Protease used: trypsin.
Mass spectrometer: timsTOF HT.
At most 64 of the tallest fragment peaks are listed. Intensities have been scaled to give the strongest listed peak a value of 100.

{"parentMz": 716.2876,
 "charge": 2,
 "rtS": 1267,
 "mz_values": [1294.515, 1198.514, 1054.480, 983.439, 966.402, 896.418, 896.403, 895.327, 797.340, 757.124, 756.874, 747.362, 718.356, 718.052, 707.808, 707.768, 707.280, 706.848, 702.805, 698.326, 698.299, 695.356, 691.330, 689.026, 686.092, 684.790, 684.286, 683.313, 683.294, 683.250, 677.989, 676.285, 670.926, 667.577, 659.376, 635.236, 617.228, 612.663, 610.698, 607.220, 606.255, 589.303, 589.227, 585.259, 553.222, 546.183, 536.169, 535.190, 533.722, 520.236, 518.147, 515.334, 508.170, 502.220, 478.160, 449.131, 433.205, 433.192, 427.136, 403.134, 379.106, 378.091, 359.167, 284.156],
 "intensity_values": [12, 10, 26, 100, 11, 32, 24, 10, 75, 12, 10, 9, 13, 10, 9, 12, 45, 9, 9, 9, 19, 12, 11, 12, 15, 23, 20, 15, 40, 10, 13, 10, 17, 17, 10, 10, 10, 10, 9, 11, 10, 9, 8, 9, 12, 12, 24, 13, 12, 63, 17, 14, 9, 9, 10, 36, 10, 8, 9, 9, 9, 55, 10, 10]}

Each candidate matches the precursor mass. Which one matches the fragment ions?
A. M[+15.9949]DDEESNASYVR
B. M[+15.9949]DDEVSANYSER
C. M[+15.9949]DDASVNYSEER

Result: C, M[+15.9949]DDASVNYSEER. Count the b and y ions that match: 3 for A, 3 for B and 12 for C.

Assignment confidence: 0.99
Peak identities: y_8 983.44 | y_6 797.34 | y_4 520.24 | b_3 378.09 | p-H2O 2+ 707.28 | y_5 683.29 | b_4 449.13 | y_7 896.42 | y_9 1054.48 | b_5 536.17 | p-CH4SO 2+ iso1 684.79 | p-CH4SO 2+ 684.29 | b_5-H2O 518.15 | p-NH3 2+ 707.77 | y_8-NH3 966.40 | y_3 433.21 | b_6 635.24 | b_8-NH3 895.33 | b_6-H2O 617.23 | a_5 508.17 | y_10 2+ 585.26 | y_4-H2O 502.22